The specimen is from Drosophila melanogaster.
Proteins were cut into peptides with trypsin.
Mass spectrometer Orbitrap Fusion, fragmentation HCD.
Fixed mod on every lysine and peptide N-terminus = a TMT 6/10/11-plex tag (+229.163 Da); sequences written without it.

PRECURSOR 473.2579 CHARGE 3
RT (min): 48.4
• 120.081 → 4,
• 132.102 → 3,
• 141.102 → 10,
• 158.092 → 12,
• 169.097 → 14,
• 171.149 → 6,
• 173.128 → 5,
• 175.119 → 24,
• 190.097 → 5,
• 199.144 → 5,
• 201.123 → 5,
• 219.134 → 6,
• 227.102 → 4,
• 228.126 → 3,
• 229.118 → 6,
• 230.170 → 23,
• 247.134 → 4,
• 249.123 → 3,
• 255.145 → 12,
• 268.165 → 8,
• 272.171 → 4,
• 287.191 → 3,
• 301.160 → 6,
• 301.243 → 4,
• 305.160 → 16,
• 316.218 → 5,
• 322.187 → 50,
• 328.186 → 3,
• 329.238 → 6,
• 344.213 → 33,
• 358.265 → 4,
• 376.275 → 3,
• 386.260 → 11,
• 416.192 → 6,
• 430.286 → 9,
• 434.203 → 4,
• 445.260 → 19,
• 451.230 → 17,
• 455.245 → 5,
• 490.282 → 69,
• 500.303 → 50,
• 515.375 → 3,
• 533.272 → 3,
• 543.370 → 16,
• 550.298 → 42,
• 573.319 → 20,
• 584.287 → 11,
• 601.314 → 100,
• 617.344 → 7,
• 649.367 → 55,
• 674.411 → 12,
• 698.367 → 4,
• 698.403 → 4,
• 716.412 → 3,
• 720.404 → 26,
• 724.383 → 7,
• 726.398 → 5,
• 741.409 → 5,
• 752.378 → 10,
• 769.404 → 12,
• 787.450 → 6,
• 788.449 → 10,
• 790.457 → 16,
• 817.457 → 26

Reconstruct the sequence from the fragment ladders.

The neutral mass calculated from the precursor m/z 473.2579 and charge 3+ is 1416.752 Da.

Starting from water plus a proton (19.018), the y series reads from the C-terminus:
y1 175.119: +156.101 = R
y2 322.187: +147.068 = F
y3 451.230: +129.043 = E
y4 550.298: +99.068 = V
y5 649.367: +99.069 = V
y6 720.404: +71.037 = A
y7 817.457: +97.053 = P
The last y ion falls 600.30 short of MH+, which corresponds to residues not identified by this step

b series, reading in from the N-terminus, initial value a proton (1.007):
b1 344.213: +343.206 = N with the terminal +229.16
b3 601.314: +257.101 = perhaps A + W, or E + Q (order unknown)
b4 698.367: +97.053 = P
b5 769.404: +71.037 = A

From these steps alone: N<gap 257.101>PAVVEFR.

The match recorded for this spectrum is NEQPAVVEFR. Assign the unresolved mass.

EQ weighs 257.101, for the gap of 257.101.
Calculated mass 1416.756 Da; observed 1416.752 Da.

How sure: very strong, 99%
Assignments: {"175.12": "y1", "322.19": "y2", "451.23": "y3", "550.30": "y4", "649.37": "y5", "720.40": "y6", "817.46": "y7", "344.21": "b1", "601.31": "b3", "698.37": "b4", "769.40": "b5", "158.09": "y1-NH3", "305.16": "y2-NH3", "434.20": "y3-NH3", "533.27": "y4-NH3", "455.25": "b2-H2O", "584.29": "b3-NH3", "752.38": "b5-NH3", "316.22": "a1", "445.26": "a2", "573.32": "a3", "741.41": "a5", "141.10": "internal PA-CO", "169.10": "internal PA", "171.15": "internal VV-CO", "199.14": "internal VV", "201.12": "internal VE-CO", "229.12": "internal VE", "268.17": "internal PAV", "328.19": "internal VVE", "120.08": "imm. F", "230.17": "intact tag"}